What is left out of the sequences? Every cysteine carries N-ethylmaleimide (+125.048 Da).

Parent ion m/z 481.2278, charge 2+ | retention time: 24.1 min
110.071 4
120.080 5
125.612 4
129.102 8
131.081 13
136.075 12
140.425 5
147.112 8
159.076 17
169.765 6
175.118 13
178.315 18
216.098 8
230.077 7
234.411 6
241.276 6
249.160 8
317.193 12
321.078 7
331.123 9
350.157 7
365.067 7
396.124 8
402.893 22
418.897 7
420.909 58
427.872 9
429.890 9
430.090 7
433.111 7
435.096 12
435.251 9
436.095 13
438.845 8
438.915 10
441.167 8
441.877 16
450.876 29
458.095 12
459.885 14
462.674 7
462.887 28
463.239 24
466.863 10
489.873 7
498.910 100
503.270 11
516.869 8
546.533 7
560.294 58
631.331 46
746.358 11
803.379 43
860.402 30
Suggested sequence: TGGDAGWAAR
ID confidence: 99%
PTMs: none
Share of listed intensity explained: 33%
Cleavages seen: 8 of 9
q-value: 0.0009
Residues the ladder does not order: none
Peaks accounted for:
110.071 4 ?
120.080 5 ?
125.612 4 ?
129.102 8 ?
131.081 13 a2
136.075 12 ?
140.425 5 ?
147.112 8 ?
159.076 17 b2
169.765 6 ?
175.118 13 y1
178.315 18 ?
216.098 8 b3
230.077 7 internal-GGD
234.411 6 ?
241.276 6 ?
249.160 8 ?
317.193 12 y3
321.078 7 ?
331.123 9 b4
350.157 7 ?
365.067 7 ?
396.124 8 ?
402.893 22 ?
418.897 7 ?
420.909 58 ?
427.872 9 ?
429.890 9 ?
430.090 7 ?
433.111 7 ?
435.096 12 ?
435.251 9 ?
436.095 13 ?
438.845 8 ?
438.915 10 ?
441.167 8 ?
441.877 16 ?
450.876 29 ?
458.095 12 ?
459.885 14 ?
462.674 7 ?
462.887 28 ?
463.239 24 ?
466.863 10 ?
489.873 7 ?
498.910 100 ?
503.270 11 y4
516.869 8 ?
546.533 7 ?
560.294 58 y5
631.331 46 y6
746.358 11 y7
803.379 43 y8
860.402 30 y9

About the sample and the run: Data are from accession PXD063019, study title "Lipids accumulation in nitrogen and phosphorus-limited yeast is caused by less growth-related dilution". Species in the dataset: Yarrowia lipolytica and Rhodotorula toruloides. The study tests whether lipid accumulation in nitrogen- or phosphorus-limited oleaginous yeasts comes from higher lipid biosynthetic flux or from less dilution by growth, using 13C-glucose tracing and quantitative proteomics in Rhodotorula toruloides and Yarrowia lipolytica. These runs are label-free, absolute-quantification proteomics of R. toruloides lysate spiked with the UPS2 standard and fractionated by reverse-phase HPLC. Conditions of this sample: strain: IFO0880; material: cells; method: label-free data-dependent acquisition, Orbitrap Fusion Lumos. The digestion used trypsin. The fragmentation method was HCD.